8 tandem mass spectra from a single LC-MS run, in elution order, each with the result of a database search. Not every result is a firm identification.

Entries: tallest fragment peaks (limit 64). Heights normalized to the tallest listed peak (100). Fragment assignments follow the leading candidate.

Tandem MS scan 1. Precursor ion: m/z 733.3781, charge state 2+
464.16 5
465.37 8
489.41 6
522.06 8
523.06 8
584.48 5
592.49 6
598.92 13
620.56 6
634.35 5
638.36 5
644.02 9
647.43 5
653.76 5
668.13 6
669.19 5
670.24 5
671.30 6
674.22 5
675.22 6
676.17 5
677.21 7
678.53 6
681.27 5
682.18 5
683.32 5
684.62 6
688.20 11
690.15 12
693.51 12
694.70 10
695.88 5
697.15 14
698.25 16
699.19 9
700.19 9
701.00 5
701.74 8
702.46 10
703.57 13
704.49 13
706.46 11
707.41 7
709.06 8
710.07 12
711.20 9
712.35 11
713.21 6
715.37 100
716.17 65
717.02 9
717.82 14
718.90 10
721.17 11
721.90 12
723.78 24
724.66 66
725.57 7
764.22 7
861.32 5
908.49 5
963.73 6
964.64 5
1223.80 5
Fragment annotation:
y4 464.16
y5 592.49
b6 703.57
parent-H2O++ 723.78
Putative peptide: KIMENSGIQMVSK as its M+1 isotope
Confidence in the match: 30%
Runners-up: another sequence or form [70%]

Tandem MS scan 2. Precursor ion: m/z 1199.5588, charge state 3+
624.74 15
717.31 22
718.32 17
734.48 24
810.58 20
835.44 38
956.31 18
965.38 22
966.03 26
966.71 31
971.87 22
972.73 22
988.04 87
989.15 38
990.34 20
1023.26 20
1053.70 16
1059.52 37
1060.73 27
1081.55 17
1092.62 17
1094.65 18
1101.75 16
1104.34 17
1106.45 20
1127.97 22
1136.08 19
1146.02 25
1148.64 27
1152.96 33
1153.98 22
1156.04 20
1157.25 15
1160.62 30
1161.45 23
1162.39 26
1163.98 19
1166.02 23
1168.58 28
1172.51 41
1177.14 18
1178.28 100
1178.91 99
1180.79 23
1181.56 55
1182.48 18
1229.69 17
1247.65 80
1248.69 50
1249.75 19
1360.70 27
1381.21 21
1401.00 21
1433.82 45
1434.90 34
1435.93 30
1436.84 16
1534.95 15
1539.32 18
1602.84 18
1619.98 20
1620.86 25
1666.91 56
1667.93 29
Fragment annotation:
y8-NH3 or y15++ 717.31
y8 734.48
y17++ 810.58
y9 835.44
y10 972.73
y11 1059.52
y23++ 1146.02
y12 1160.62
y12 isotope 1161.45
b10 1162.39
y13-H2O 1229.69
y13 1247.65
y13 isotope 1248.69
b26++ 1381.21
y15 1433.82
y15 isotope 1434.90
y17 1619.98
y17 isotope 1620.86
b15 1666.91
Putative peptide: TLLEGEESRM[Oxidation]SGEC[Carbamidomethyl]APNVSVSVSTSHTTISGGGSR as its M+1 isotope
Confidence in the match: 65%
Runners-up: TLLEGEESRM[Oxidation]SGEC[Carbamidomethyl]APN[Deamidated]VSVSVSTSHTTISGGGSR [15%]; another sequence or form [20%]

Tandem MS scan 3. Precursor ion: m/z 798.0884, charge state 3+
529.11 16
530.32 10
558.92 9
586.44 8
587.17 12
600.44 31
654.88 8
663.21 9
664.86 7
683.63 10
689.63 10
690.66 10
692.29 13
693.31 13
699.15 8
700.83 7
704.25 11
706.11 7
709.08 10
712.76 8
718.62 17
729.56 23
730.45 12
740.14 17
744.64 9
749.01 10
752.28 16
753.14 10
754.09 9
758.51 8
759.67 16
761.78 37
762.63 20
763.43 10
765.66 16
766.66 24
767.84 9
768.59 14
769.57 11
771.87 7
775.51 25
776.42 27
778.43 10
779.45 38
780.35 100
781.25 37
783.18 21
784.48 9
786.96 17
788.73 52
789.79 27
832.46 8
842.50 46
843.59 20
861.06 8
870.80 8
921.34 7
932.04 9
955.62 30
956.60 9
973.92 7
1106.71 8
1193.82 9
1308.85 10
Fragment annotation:
y5 600.44
b12++ 654.88
b6 690.66
y6 729.56
y6 isotope 730.45
b14-H2O++ 766.66
b14++ 775.51
y7 842.50
y7 isotope 843.59
b8 921.34
y8 955.62
y8 isotope 956.60
b10 1106.71
b11 1193.82
b12 1308.85
Putative peptide: TTRFALAC[Carbamidomethyl]NASDKIIEPIQSR as its M+1 isotope
Confidence in the match: 99%
Runners-up: n/a
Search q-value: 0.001

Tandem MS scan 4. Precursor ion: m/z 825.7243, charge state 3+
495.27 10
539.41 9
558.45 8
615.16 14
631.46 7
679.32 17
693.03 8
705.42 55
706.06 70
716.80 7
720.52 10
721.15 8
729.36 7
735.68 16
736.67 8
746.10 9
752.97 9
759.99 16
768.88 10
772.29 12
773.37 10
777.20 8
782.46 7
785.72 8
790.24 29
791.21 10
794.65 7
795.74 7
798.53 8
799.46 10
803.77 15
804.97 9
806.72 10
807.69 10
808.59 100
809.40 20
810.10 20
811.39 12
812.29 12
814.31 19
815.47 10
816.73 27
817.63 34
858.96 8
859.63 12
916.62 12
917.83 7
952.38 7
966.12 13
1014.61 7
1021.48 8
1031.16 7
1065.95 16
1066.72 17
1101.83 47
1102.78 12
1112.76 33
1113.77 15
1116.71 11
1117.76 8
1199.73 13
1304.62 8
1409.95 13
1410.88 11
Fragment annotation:
y13++ 679.32
y16++ 858.96
y18++ 966.12
y19-H2O++ 1021.48
y20++ 1065.95
y21++ 1101.83
Putative peptide: C[Carbamidomethyl]LAAEDVVFIGPDTHAIQ[Deamidated]AM[Oxidation]GDK
Confidence in the match: 45%
Runners-up: another sequence or form [55%]

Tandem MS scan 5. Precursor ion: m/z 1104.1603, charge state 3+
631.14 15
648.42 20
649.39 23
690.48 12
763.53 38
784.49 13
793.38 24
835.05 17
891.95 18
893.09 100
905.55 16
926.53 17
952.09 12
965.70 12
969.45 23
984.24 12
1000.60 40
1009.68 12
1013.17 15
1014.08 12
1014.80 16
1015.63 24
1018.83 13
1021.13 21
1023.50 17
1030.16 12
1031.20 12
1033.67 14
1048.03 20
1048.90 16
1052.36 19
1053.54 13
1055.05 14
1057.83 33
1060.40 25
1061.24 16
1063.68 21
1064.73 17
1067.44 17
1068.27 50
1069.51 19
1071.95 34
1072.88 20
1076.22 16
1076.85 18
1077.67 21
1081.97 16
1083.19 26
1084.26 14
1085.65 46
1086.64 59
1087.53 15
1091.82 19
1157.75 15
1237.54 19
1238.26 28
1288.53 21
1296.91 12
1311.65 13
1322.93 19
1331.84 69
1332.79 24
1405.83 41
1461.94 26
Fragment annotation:
y6 648.42
b6 649.39
y7 763.53
y16++ 793.38
y9 905.55
y20++ 1000.60
y21++ 1057.83
y11 1063.68
y11 isotope 1064.73
b20-H2O++ 1071.95
y23++ 1157.75
y24++ 1237.54
y25++ 1288.53
b12 1311.65
y26++ 1331.84
y28++ 1461.94
Putative peptide: GSDELFSTC[Carbamidomethyl]VTNGPFIM[Oxidation]SSNSASAAN[Deamidated]GNDSKK
Confidence in the match: 75%
Runners-up: another sequence or form [25%]

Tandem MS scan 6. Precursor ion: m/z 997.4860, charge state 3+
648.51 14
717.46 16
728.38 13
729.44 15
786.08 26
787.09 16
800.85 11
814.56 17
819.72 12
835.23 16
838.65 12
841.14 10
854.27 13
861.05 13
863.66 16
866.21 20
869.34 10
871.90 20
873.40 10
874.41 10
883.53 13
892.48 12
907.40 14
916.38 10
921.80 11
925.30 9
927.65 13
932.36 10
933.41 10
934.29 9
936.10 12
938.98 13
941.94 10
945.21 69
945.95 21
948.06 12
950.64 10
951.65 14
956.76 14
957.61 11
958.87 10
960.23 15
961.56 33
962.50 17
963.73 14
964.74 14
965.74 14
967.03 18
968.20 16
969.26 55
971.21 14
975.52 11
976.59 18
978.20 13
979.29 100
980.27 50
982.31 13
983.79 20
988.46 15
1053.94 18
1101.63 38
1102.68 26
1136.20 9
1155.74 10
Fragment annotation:
y13++ 717.46
b14++ 814.56
y15++ 863.66
y8 933.41
b16++ 945.21
y10 1101.63
y10 isotope 1102.68
Putative peptide: GHNC[Carbamidomethyl]PKPVLNFYEANFPANVM[Oxidation]DVIAR as its M+1 isotope
Confidence in the match: 25%
Runners-up: GHN[Deamidated]C[Carbamidomethyl]PKPVLNFYEANFPANVM[Oxidation]DVIAR [15%]; GHNC[Carbamidomethyl]PKPVLN[Deamidated]FYEANFPANVM[Oxidation]DVIAR [10%]; GHNC[Carbamidomethyl]PKPVLNFYEAN[Deamidated]FPANVM[Oxidation]DVIAR [5%]; another sequence or form [45%]

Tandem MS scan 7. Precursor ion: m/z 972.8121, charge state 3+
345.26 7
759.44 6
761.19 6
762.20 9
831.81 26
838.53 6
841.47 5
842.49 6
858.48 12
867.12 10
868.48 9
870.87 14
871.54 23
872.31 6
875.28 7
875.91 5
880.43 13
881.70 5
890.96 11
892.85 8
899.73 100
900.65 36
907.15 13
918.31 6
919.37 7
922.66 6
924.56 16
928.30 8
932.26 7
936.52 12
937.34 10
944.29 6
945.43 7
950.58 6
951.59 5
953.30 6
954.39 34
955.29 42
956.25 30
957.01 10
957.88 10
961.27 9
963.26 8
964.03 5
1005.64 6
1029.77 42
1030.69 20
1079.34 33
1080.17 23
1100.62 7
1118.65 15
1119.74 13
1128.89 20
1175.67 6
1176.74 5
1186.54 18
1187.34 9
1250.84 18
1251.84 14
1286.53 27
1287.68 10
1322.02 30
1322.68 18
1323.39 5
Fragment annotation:
b8 858.48
y16++ 871.54
y17-H2O++ 890.96
y17++ 899.73
b26+++ 924.56
y19++ 1029.77
y20++ 1079.34
b10-H2O 1100.62
b10 1118.65
b10 isotope 1119.74
b11 1175.67
b11 isotope 1176.74
y22++ 1186.54
y24++ 1286.53
y25++ 1322.02
Putative peptide: C[Carbamidomethyl]LAAEDVVFIGPDTHAIQ[Deamidated]AMGDKIESK
Confidence in the match: 55%
Runners-up: C[Carbamidomethyl]LAAEDVVFIGPDTHAIQAMGDKIESK as its M+1 isotope [20%]; another sequence or form [25%]

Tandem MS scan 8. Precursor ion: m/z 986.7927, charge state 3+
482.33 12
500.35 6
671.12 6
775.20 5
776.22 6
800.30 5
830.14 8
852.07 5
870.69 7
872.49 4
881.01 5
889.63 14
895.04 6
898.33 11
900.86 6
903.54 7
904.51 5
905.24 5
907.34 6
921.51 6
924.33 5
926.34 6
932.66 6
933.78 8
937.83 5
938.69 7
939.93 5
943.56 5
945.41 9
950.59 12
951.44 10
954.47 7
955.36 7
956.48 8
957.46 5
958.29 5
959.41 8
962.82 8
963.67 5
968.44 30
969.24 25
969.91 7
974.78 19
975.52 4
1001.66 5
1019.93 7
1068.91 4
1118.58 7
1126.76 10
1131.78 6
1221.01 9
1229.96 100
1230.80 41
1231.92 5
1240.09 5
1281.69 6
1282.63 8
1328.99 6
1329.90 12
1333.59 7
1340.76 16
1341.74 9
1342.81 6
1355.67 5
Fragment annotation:
b5-H2O 482.33
b5 500.35
y14++ 852.07
b9 898.33
y8 1001.66
y19++ 1131.78
y21-H2O++ or y21-NH3++ 1221.01
y21++ 1229.96
y11 1340.76
y11 isotope 1341.74
Putative peptide: SPESVPVDSNKDC[Carbamidomethyl]TTPLEMFSNVEFK as its M+1 isotope
Confidence in the match: 55%
Runners-up: SPESVPVDSN[Deamidated]KDC[Carbamidomethyl]TTPLEMFSNVEFK [5%]; another sequence or form [40%]

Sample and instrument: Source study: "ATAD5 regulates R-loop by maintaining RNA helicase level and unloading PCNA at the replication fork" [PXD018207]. The sample comes from Homo sapiens. The sample: strain: HEK293T; material: nuclear extract; treatment: bait Strep-tagII-ATAD5; extract: Strep-Tactin pull-down. Proteolysis: trypsin. Instrument: Orbitrap Fusion Lumos (fragmentation by CID). Fragment m/z values are accurate only to about 0.5.